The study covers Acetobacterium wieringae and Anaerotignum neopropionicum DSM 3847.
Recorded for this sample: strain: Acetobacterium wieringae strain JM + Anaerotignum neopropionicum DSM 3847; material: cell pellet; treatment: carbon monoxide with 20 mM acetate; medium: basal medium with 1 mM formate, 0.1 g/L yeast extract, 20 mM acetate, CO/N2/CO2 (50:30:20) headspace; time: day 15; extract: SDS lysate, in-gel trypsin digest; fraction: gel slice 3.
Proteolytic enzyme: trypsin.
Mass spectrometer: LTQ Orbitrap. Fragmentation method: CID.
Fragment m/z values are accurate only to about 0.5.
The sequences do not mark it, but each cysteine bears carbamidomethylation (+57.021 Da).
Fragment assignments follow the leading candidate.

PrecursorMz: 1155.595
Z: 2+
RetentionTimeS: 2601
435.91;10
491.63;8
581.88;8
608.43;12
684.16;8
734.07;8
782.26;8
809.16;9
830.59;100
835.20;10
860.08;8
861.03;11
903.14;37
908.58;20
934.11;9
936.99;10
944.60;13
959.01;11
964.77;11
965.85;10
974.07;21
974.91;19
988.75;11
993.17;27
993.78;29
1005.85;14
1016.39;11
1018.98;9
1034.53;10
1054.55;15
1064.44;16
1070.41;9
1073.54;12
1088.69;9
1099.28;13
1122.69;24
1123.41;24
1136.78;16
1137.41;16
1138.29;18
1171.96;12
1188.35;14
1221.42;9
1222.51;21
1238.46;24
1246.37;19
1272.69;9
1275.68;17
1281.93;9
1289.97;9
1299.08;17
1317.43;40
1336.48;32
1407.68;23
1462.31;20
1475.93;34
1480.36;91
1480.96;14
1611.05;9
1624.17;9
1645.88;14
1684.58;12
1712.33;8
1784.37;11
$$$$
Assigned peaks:
830.59  y8
903.14  b8
974.07  b9
993.17  y9
1034.53  y20^2+
1064.44  y10
1070.41  b10-18
1222.51  y12
1246.37  b12
1317.43  b13
1336.48  y13
1407.68  y14
1480.36  b14
Proposed peptide: EIAEAIEFANASAYPELSSAVK, strong
PTMs: none
Chemical formula: C103H160N24O36
Cleavages seen: 7 of 21
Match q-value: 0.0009
Precursor neutral mass: 2309.175 Da
Order not shown by the fragments: E1-I2, A3-F8, A11-S12, P15-K22